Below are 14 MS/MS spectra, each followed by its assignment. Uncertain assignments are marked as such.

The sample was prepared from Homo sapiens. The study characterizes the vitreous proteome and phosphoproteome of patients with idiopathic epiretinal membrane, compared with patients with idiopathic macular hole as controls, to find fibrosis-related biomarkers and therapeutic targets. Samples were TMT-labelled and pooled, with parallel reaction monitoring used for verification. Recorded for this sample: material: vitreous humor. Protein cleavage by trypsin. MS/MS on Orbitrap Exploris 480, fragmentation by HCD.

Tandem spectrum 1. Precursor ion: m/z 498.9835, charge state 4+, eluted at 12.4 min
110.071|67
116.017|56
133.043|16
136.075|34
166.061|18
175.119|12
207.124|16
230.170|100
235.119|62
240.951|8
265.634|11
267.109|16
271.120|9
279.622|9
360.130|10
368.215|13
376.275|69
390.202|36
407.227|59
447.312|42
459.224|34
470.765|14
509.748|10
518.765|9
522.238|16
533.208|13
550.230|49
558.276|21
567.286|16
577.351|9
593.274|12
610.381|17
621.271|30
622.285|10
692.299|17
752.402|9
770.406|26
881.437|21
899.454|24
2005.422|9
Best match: no peptide assigned

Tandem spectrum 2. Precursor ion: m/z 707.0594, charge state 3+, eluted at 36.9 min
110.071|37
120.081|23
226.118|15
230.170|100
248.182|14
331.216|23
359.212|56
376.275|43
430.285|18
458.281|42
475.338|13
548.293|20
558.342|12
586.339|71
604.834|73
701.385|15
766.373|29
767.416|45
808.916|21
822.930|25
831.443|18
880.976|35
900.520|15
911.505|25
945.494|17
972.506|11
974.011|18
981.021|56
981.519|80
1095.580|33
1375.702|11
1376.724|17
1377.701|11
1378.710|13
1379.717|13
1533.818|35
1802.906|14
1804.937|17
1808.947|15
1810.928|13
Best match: no reliable match

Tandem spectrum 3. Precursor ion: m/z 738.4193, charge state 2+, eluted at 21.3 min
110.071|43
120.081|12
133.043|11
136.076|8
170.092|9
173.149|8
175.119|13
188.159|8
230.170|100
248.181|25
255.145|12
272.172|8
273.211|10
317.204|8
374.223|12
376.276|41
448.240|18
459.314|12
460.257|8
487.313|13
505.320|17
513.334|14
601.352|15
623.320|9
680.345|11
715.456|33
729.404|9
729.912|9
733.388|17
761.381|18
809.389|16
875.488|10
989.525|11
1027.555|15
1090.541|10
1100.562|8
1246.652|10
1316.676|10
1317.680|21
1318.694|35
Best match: (tmt)-SGINC(cam)PIQ(deam)K(tmt) [0.99]
Marked peaks: cleaved tag (230.17), y1+ (376.28), y4+ (715.46), b5+ (761.38), a5+ (733.39), y2+ (505.32), b4+ (601.35), b3+ (487.31), a3+ (459.31), b2+ (374.22), immonium C(cam) (133.04), y6+ (989.53), y5+ (875.49), prec-NH3++ (729.91), prec-H2O++ (729.40), b1+ (317.20), b8+ (1100.56)

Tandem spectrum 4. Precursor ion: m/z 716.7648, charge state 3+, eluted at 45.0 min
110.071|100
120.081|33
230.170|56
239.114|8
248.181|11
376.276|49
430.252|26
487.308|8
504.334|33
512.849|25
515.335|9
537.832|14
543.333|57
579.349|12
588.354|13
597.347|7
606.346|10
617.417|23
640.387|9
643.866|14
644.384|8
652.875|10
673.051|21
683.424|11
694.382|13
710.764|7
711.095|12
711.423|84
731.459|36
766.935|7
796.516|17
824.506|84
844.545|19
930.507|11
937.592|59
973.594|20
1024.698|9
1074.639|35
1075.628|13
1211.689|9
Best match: (tmt)-AELPAILHTELNLQK(tmt) [0.99]
Marked peaks: immonium H (110.07), b5+ (711.42), b6+ (824.51), b7+ (937.59), b3+ (543.33), cleaved tag (230.17), y1+ (376.28), y4+ (731.46), b8+ (1074.64), y2+ (504.33), b2+ (430.25), y3+ (617.42), y6+ (973.59), y5+ (844.55), a6+ (796.52), b10-H2O++ (643.87), b8++ (537.83), b9++ (588.35), prec-NH3+++ (711.10), b9-H2O++ (579.35), a5+ (683.42), y8++ (606.35), b10++ (652.88), a3+ (515.34), y8+ (1211.69), b4+ (640.39), internal HT (239.11), y2-NH3+ (487.31), y8-H2O++ (597.35), prec-H2O+++ (710.76)

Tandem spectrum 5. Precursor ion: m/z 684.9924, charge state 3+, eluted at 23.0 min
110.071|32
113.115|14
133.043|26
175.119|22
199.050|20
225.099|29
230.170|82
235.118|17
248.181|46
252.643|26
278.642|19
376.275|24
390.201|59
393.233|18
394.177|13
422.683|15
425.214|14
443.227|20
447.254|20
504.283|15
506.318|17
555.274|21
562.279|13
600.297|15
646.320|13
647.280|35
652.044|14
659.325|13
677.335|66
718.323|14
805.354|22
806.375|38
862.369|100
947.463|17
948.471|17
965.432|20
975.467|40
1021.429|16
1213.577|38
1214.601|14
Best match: (tmt)-C(cam)PC(cam)ASGLLC(cam)QPHSHSL [0.99]
Marked peaks: b6+ (862.37), cleaved tag (230.17), y6+ (677.34), b1+ (390.20), b7+ (975.47), b3+ (647.28), immonium H (110.07), internal HS (225.10), immonium C(cam) (133.04), b5+ (805.35), y8+ (965.43), y4+ (443.23), internal PH (235.12), a7+ isotope (948.47), a7+ (947.46), b4+ (718.32), y4-H2O+ (425.21), y6-H2O+ (659.33), y5-H2O+ (562.28)

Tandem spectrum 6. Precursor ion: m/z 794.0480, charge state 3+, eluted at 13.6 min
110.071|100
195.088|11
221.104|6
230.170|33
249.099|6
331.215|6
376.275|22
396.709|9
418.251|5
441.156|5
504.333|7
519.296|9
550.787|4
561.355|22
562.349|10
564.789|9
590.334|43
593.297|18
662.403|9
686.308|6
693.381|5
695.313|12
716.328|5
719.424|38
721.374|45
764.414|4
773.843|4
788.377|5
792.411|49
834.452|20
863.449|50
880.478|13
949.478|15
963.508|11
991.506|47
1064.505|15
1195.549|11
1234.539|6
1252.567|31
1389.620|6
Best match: (tmt)-TSTAMAAQHGMDDDGTGQK(tmt) [0.99]
Marked peaks: immonium H (110.07), b7+ (863.45), b6+ (792.41), b8+ (991.51), b5+ (721.37), b4+ (590.33), y5+ (719.42), cleaved tag (230.17), y10+ (1252.57), y3+ (561.36), y1+ (376.28), y6+ (834.45), b10++ (593.30), y7+ (949.48), y8+ (1064.51), y11++ (695.31), y9+ (1195.55), a8+ (963.51), internal HG (195.09), b3+ (519.30), y4+ (662.40), b9++ (564.79), y2+ (504.33), y11+ (1389.62), b1+ (331.22), y11-H2O++ (686.31), internal HGMD (441.16), b12++ (716.33), prec-NH3+++ (788.38), a5+ (693.38), b2+ (418.25), b13++ (773.84), a6+ (764.41)

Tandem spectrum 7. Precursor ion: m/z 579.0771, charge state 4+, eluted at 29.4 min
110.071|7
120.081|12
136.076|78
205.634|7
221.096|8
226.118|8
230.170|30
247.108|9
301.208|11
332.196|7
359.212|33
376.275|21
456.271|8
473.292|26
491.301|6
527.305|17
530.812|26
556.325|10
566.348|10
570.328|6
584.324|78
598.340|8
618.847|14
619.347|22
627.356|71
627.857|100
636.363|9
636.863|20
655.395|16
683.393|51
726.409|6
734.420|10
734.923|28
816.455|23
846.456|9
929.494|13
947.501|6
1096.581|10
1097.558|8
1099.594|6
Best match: (tmt)-EPQVYTLPPSRDELT(-h2o)K(tmt) [0.35] or (tmt)-EPQVYTLPPSRDE(-h2o)LTK(tmt) [0.20] or (tmt)-EPQVYTLPPSRD(-h2o)ELTK(tmt) [0.20] or (tmt)-EPQVYTLPPS(-h2o)RDELTK(tmt) [0.10] or anything else [0.15]
Positional isomers that this scan does not fully resolve.
Marked peaks (first sequence): y9++ isotope (627.86), b3+ (584.32), immonium Y (136.08), y9++ (627.36), b4+ (683.39), b1+ (359.21), cleaved tag (230.17), y9-NH3++ isotope (619.35), y1+ (376.28), a4+ (655.40), y9-NH3++ (618.85), b6-H2O+ (929.49), a3+ (556.33), y11++ (734.42), b5+ (846.46), internal PQ (226.12), b6+ (947.50)

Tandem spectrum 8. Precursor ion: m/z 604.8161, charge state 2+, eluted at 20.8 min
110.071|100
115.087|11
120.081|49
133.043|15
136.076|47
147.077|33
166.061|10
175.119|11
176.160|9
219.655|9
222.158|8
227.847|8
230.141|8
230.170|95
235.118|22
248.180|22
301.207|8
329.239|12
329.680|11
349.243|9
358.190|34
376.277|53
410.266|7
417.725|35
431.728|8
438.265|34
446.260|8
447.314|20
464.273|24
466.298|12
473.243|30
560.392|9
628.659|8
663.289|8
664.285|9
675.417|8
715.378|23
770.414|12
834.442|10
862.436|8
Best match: (tmt)-AHYGGFTVQ [0.98]
Marked peaks: immonium H (110.07), cleaved tag (230.17), immonium F (120.08), immonium Y (136.08), b5++ (358.19), b2+ (438.27), y1+ (147.08), b7-H2O++ (473.24), b5+ (715.38), b4++ (329.68), a6+ (834.44), b6++ (431.73), b1+ (301.21), b6+ (862.44), a2+ (410.27)

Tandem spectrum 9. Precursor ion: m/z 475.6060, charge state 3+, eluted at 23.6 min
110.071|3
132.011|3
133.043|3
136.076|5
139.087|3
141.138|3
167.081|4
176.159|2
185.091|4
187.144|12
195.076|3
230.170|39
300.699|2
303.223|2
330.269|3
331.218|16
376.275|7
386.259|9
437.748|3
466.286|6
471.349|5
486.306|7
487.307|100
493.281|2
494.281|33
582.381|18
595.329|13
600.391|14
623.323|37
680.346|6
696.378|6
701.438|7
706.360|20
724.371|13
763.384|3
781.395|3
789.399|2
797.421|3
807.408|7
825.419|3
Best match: (tmt)-TYETTLE(-h2o)K(tmt) [0.90]
Marked peaks: y2+ (487.31), cleaved tag (230.17), b3+ (623.32), b2+ (494.28), b4-H2O+ (706.36), y3-H2O+ (582.38), b1+ (331.22), y3+ (600.39), b4+ (724.37), a3+ (595.33), y4+ (701.44), b5-H2O+ (807.41), y1+ (376.28), a4+ (696.38), a2+ (466.29), immonium Y (136.08), b5+ (825.42), a5+ (797.42), a1+ (303.22), y3++ (300.70)

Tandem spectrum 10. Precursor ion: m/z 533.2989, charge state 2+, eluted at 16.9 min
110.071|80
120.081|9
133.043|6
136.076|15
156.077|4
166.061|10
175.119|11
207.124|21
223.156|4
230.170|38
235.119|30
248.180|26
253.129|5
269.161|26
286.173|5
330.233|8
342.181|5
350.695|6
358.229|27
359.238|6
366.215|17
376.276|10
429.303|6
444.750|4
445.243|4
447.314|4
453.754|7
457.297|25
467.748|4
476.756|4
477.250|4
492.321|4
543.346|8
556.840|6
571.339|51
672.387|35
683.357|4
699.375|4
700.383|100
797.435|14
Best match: (tmt)-QVNEPHI [0.99]
Marked peaks: b4+ (700.38), immonium H (110.07), b3+ (571.34), cleaved tag (230.17), a4+ (672.39), internal PH (235.12), b1+ (358.23), y2+ (269.16), b2+ (457.30), internal PH-CO (207.12), y3+ (366.22), b5+ (797.44), a1+ (330.23), a3+ (543.35), a2+ (429.30), b4-NH3+ (683.36), b6++ (467.75), y4-H2O+ (477.25)

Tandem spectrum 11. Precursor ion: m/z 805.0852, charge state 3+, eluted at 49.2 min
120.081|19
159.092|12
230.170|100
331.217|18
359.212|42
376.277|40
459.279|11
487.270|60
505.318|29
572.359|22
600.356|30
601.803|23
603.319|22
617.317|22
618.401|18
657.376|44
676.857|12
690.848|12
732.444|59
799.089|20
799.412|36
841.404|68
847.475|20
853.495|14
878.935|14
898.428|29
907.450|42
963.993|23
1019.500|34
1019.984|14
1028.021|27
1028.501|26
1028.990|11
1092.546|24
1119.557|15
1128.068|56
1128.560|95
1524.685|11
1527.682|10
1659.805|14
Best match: (tmt)-EQLGPVTQEFWDNLEK(tmt) with a sodium ion in place of a proton (+21.982 Da) (unlocalised) [0.90]
Marked peaks: cleaved tag (230.17), b2+ (487.27), y4+ (732.44), b4+ (657.38), b1+ (359.21), y13++ (907.45), y1+ (376.28), prec-NH3+++ (799.41), y15-NH3++ (1019.50), b3+ (600.36), y2+ (505.32), y15++ (1028.02), y14++ (963.99), a3+ (572.36), y5+ (847.48), prec-H2O+++ (799.09), immonium F (120.08), y3+ (618.40), a1+ (331.22), b6+ (853.50), y11+ (1659.81), y12++ (878.94), immonium W (159.09), a2+ (459.28)

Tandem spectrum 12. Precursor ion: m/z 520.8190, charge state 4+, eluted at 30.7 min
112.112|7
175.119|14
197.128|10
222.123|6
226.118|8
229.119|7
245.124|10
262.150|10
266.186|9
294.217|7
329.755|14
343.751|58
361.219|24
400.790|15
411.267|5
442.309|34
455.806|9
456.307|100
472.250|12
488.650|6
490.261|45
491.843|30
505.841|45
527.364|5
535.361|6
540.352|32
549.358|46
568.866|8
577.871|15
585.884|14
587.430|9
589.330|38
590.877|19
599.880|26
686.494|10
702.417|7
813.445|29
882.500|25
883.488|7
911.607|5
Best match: unknown

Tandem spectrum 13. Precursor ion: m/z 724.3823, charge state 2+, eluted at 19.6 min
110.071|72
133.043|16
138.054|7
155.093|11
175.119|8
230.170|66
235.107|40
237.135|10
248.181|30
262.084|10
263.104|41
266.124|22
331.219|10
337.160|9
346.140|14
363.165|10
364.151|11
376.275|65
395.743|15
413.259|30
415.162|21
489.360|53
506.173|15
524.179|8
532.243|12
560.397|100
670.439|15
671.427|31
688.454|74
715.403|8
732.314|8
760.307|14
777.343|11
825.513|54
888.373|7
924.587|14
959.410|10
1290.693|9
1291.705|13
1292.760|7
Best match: DFTC(cam)VHQALK(tmt) [0.99]
Marked peaks: y3+ (560.40), y4+ (688.45), immonium H (110.07), cleaved tag (230.17), y1+ (376.28), y5+ (825.51), y2+ (489.36), b2+ (263.10), a2+ (235.11), y4-NH3+ (671.43), y5++ (413.26), internal HQ (266.12), immonium C(cam) (133.04), b4-H2O+ (506.17), b3-H2O+ (346.14), y6+ (924.59), b6+ (760.31), b3+ (364.15), b8+ (959.41), internal TC(cam) (262.08), internal VH (237.14), internal HQA (337.16), b4+ (524.18), a6+ (732.31), b7+ (888.37)

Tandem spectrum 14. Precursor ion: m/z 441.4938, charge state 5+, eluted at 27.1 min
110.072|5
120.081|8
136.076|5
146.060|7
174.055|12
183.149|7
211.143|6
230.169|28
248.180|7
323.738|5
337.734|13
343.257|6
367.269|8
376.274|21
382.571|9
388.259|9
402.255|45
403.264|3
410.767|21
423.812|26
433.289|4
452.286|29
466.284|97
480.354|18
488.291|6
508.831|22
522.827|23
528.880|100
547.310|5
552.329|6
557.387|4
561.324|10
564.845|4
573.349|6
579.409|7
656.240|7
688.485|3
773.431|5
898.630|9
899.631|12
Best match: (tmt)-SK(tmt)EQLTPLIK(tmt)K(tmt) as its M+2 isotope [0.99]
Marked peaks: y5++ (528.88), b4++ (466.28), b3++ (402.26), cleaved tag (230.17), y3++ (423.81), b5++ (522.83), y1+ (376.27), y4++ (480.35), b2++ (337.73), y2++ (367.27), y6++ (579.41), internal PL-CO (183.15), internal PL (211.14), b6++ (573.35)